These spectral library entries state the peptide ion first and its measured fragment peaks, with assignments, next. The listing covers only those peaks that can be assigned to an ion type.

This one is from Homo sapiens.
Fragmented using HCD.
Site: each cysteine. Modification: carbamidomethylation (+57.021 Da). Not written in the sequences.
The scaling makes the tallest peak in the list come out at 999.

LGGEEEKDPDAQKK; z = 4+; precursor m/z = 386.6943
115.0505	151	GG internal
129.1025	396	y1-H2O+
130.0863	95	y1-NH3+
143.1182	24	a2+
147.1128	108	y1+
159.0765	88	GE-CO internal
171.1131	32	b2+
187.0713	128	GE internal
213.0874	103	DP internal
237.6558	189	y4++
241.0820	34	EE-H2O internal
244.0931	82	GGE internal
257.1972	34	y2-H2O+
259.0926	30	EE internal
275.2086	77	y2+
334.6899	171	y6-H2O++
343.6954	999	y6++
355.1609	28	EKD-H2O internal
373.1725	63	EKD internal
403.2683	58	y3+
412.1814	25	PDAQ internal
458.5570	91	y12+++
465.2574	116	y8++
474.3047	190	y4+
477.5625	155	y13+++
520.7762	28	y9-H2O++
521.2646	33	y9-NH3++
529.7779	141	y9++
540.2777	54	PDAQK internal
585.2964	204	y10-H2O++
589.3297	245	y5+
594.3008	166	y10++
649.8171	124	y11-H2O++
658.8202	77	y11++
668.3779	33	y6-H2O+
686.3842	298	y6+
801.4128	105	y7+
929.5052	22	y8+
ID confidence: 99%

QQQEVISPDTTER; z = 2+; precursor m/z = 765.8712
101.0710	121	a1+
102.0550	103	Imm-E
175.1184	110	y1+
231.0968	29	TE internal
240.0971	180	b2-NH3+
258.1077	377	QE internal
339.1649	93	QEV-H2O internal
357.1757	182	QEV internal
368.1555	418	b3-NH3+
497.1976	989	b4-NH3+
506.2565	135	y4+
596.2662	394	b5-NH3+
709.3447	56	b6-NH3+
718.3339	407	y6+
805.3660	999	y7+
918.4494	739	y8+
1017.5173	220	y9+
1146.5646	94	y10+
ID confidence: 99%

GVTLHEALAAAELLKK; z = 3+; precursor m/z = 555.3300
102.0554	77	Imm-E
110.0716	216	Imm-H
115.0867	60	AA-CO internal
129.1023	999	a2+
130.0863	129	y1-NH3+
143.0815	52	AA internal
147.1127	179	y1+
157.0970	70	b2+
173.0921	37	EA-CO internal
183.1129	37	VT-H2O internal
187.1441	50	TL-CO internal
197.1280	41	TL-H2O internal
201.0862	67	EA internal
201.1235	40	VT internal
214.1184	45	AAA internal
215.1388	76	TL internal
240.1337	54	b3-H2O+
242.1859	91	LK internal
243.1322	52	EL internal
251.1499	42	LH internal
257.1971	36	y2-H2O+
258.1448	45	b3+
267.1082	52	HE internal
272.1230	49	AAE internal
275.2073	111	y2+
314.1711	72	EAL internal
352.1964	51	TLH internal
385.2082	47	EALA internal
388.2905	54	y3+
501.3757	77	y4+
630.4184	54	y5+
637.3276	49	b6+
701.4565	88	y6+
708.3662	153	b7+
772.4928	80	y7+
821.4478	80	b8+
843.5360	60	y8+
892.4865	62	b9+
ID confidence: 99%

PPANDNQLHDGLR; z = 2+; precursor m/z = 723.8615
141.1031	37	PA-CO internal
169.0979	59	PA internal
175.1203	153	y1+
195.1154	42	b2+
345.2265	999	y3+
380.1969	39	b4+
398.1676	135	PAND internal
460.2560	67	y4+
495.2235	149	b5+
597.3132	254	y5+
609.2658	45	b6+
666.3287	54	y12-H2O++
666.8292	148	y12-NH3++
675.3368	378	y12++
710.4000	139	y6+
714.8557	67	p-H2O++
952.5032	221	y8+
1067.5386	49	y9+
1102.4886	168	b10+
1349.6630	57	y12+
ID confidence: 99%

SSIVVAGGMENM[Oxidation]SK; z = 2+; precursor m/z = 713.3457
129.1048	42	y1-H2O+
147.1156	85	y1+
171.1514	81	VV-CO internal
175.0737	63	b2+
185.1669	80	IV-CO internal
199.1469	77	VV internal
201.1269	40	SI internal
213.1629	67	IV internal
234.1485	63	y2+
270.1489	999	b3-H2O+
288.1595	836	b3+
300.1985	38	SIV internal
359.2338	253	a4+
369.2175	50	b4-H2O+
381.1849	57	y3+
387.2296	794	b4+
431.2310	63	y4-CH4SO+
468.2902	55	b5-H2O+
486.2983	86	b5+
495.2304	198	y4+
624.2717	92	y5+
748.3412	50	y7-CH4SO+
755.3212	71	y6+
805.3669	498	y8-CH4SO+
812.3402	265	y7+
869.3619	867	y8+
876.4047	492	y9-CH4SO+
940.3963	964	y9+
1039.4659	610	y10+
1074.5366	91	y11-CH4SO+
1138.5498	202	y11+
ID confidence: 99%